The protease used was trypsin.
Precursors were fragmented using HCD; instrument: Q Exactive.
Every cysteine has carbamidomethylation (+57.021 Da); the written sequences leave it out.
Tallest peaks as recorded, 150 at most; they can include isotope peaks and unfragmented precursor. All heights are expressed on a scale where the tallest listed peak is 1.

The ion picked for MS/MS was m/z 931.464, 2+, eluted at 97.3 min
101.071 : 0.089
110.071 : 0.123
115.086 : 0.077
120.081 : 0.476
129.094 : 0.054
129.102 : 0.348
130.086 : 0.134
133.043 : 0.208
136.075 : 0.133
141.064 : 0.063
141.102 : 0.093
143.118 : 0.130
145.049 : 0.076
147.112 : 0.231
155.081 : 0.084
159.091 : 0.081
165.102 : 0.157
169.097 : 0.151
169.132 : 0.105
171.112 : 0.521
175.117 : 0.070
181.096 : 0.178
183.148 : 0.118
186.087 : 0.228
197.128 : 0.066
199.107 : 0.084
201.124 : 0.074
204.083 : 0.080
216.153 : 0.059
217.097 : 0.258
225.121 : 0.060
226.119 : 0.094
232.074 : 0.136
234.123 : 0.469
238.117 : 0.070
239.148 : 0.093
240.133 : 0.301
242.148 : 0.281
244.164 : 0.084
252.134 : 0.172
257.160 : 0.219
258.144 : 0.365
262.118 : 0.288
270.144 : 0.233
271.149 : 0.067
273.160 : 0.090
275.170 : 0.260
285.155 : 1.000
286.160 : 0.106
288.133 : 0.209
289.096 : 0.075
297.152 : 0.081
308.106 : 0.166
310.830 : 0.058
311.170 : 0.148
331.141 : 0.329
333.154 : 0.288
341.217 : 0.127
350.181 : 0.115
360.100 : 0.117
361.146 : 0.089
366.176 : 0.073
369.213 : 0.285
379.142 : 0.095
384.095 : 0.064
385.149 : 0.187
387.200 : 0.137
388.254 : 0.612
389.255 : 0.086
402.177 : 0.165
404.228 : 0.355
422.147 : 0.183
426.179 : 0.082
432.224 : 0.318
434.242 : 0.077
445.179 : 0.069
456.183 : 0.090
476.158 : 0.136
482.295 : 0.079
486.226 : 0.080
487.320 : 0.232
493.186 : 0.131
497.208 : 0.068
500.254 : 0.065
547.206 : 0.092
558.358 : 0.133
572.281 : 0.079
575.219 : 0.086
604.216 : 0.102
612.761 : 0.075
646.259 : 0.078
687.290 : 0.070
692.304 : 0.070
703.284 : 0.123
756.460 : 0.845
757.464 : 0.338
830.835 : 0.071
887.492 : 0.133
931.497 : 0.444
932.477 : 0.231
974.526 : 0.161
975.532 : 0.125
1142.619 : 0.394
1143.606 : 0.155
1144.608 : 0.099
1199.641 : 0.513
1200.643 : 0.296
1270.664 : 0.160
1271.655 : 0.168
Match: VANFCAGPASMPTAVLQK
ID confidence: 0.99
PTMs: only the fixed ones | Chemical formula: C81H132N22O24S2 | Share of listed intensity explained: 68% | Observed mass: 1860.913 Da
Fragment ions: 101.07 Imm-Q; 120.08 Imm-F; 129.10 y1-H2O; 130.09 y1-NH3; 133.04 Imm-C(cam); 141.10 internal-PA-CO; 143.12 a2; 147.11 y1; 155.08 internal-GP; 169.10 internal-PA; 171.11 b2; 181.10 internal-PT-H2O; 186.09 internal-AN; 199.11 internal-PT; 226.12 internal-AGP; 232.07 internal-CA; 234.12 internal-NF-CO; 242.15 internal-LQ; 252.13 internal-PTA-H2O; 257.16 a3; 258.14 y2-NH3; 262.12 internal-NF; 270.14 internal-PTA; 271.15 internal-PTA isotope; 275.17 y2; 285.16 b3; 286.16 b3 isotope; 289.10 internal-CAG; 297.15 internal-AGPA; 308.11 internal-FC; 333.15 internal-ANF; 341.22 internal-VLQ; 369.21 internal-PTAV; 379.14 internal-FCA; 388.25 y3; 389.26 y3 isotope; 404.23 a4; 422.15 internal-NFC; 432.22 b4; 482.30 internal-PTAVL; 487.32 y4; 493.19 internal-ANFC; 558.36 y5; 575.22 b5-NH3; 646.26 b6-NH3; 703.28 b7-NH3; 756.46 y7; 757.46 y7 isotope; 887.49 y8; 974.53 y9; 975.53 y9 isotope; 1142.62 y11; 1199.64 y12; 1200.64 y12 isotope; 1270.66 y13